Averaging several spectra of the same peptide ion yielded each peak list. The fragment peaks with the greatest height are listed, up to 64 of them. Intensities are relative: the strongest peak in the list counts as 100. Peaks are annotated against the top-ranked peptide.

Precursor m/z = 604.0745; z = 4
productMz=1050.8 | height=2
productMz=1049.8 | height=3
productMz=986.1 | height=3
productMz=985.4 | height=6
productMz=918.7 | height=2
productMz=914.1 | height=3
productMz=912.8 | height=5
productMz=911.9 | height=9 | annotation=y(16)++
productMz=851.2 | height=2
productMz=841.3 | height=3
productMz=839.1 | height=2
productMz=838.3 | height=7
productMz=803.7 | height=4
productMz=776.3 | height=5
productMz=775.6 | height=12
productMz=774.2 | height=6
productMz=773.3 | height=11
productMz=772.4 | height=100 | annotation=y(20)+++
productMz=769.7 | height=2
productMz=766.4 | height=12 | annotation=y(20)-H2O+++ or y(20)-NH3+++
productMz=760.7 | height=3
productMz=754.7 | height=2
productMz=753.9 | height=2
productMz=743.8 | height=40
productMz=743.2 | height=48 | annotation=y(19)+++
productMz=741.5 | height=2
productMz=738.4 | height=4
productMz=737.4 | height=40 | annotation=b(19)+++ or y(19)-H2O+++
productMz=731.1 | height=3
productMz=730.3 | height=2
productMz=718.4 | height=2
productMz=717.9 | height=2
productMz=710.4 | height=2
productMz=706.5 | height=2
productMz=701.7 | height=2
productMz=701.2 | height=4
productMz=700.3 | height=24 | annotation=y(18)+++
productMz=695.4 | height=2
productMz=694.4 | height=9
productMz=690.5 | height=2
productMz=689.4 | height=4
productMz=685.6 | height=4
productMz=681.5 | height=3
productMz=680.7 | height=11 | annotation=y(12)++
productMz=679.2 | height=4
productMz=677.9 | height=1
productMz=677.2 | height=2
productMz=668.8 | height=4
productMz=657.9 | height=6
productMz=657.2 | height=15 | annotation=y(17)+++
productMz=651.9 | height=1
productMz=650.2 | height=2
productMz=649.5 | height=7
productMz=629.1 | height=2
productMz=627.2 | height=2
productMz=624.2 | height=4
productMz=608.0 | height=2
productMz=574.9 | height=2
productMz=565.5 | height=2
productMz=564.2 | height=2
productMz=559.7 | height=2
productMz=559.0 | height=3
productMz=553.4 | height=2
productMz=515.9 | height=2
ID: VSEEFFESVLSNKPVRFTLGK
Match confidence: very high
PTMs: none | Bonds covered: 6 of 20 | Protein's organism: Schizosaccharomyces pombe | Order not shown by the fragments: F6-V9, L10-K21

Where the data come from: Taxonomy: Schizosaccharomyces pombe. Precursor fragmentation: CID. The fragment scans are low resolution (about ±0.5 m/z).